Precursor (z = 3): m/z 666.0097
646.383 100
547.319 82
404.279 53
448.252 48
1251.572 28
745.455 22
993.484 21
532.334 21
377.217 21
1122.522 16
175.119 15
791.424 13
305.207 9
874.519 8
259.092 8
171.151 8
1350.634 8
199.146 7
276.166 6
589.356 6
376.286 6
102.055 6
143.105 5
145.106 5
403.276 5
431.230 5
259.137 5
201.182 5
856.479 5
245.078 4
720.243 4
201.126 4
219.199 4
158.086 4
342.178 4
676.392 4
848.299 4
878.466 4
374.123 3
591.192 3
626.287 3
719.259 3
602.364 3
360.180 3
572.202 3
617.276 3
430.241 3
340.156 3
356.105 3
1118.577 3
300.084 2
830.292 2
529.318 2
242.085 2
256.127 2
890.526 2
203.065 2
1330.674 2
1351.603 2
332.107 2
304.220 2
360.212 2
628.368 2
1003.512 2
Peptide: [iTRAQ8plex]-VQGSDSDEEVVVATTR (prob. 99%)
Mods: an iTRAQ 8-plex tag on the N-terminus
Calculated monoisotopic mass: 1995.0063 Da
Error: +0.5 ppm
Intensity explained: 82%
Cleavages seen: 15 of 15
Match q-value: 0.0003
Organism: Homo sapiens
Fragment assignments:
102.055,imm(E)
171.151,internal-VV-CO
175.119,y1
199.146,internal-VV
203.065,internal-SD
245.078,internal-DE
259.092,internal-EE
259.137,y2-NH3
276.166,y2
332.107,internal-SDE
376.286,a1
377.217,y3
404.279,b1
430.241,y4-H2O
431.230,y4-NH3
448.252,y4
529.318,y5-H2O
532.334,b2
547.319,y5
589.356,b3
628.368,y6-H2O
646.383,y6
676.392,b4
745.455,y7
791.424,b5
856.479,y8-H2O
878.466,b6
993.484,b7
1118.577,y10
1122.522,b8
1251.572,b9
1350.634,b10

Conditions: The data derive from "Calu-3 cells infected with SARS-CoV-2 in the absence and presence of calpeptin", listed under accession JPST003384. Biological source: Homo sapiens. The sample: strain: Calu-3; material: cells. The proteins underwent trypsin digestion. Mass spectrometer used: TripleTOF 5600.